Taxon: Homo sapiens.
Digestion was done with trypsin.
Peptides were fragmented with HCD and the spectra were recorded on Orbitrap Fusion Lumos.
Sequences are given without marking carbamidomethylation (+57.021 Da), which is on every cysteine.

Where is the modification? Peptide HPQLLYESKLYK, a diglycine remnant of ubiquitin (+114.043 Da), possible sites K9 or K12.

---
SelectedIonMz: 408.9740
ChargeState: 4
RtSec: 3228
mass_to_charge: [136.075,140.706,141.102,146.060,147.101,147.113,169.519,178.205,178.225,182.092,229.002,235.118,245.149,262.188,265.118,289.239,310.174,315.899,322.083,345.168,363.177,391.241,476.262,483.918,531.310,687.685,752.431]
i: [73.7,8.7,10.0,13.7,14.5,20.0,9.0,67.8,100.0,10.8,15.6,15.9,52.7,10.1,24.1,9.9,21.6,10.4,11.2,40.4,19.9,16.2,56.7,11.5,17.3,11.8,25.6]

The peptide is HPQLLYESK[GG]LYK, with the modification on K9. y1+ at 147.113 and y2+ at 310.174 can be matched with the modification on K9, but not with it on K12.

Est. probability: 0.99
Ion assignments:
* 136.075 = immonium Y
* 147.113 = y1+
* 182.092 = b3++
* 235.118 = b2+
* 310.174 = y2+
* 345.168 = b3-H2O+
* 363.177 = b3+
* 476.262 = b4+
* 752.431 = y5+